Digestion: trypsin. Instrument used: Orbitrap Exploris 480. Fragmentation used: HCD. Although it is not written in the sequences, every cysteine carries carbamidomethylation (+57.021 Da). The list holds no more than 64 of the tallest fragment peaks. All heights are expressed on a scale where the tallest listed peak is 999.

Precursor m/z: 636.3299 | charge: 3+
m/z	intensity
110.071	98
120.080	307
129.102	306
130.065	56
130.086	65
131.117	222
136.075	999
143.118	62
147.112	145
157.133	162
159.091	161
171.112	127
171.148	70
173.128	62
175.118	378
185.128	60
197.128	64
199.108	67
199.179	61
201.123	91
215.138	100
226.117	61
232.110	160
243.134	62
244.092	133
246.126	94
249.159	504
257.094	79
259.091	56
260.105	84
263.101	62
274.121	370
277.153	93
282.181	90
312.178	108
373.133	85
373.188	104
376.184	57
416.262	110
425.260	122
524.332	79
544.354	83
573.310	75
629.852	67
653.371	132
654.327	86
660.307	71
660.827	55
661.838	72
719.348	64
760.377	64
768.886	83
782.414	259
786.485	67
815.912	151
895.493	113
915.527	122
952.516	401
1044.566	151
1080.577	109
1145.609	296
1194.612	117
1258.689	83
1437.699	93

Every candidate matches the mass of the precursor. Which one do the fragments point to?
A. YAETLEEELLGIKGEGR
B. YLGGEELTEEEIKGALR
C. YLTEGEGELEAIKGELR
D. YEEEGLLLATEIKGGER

Best fit: B
In terms of matched b and y ions, the counts are 1 for A, 12 for B, 5 for C and 1 for D.

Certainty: 0.99
Peak labels: imm Y = 136.08, a2 = 249.16, y1 = 175.12, y10 = 1145.61, y9 = 1044.57, y15++ = 815.91, internal-GGE = 244.09, y8 = 915.53, y4 = 416.26, b4-H2O = 373.19, b2 = 277.15, internal-GGEE = 373.13, y5 = 544.35, y11 = 1258.69, y10++ = 573.31, y11++ = 629.85, y7 = 786.49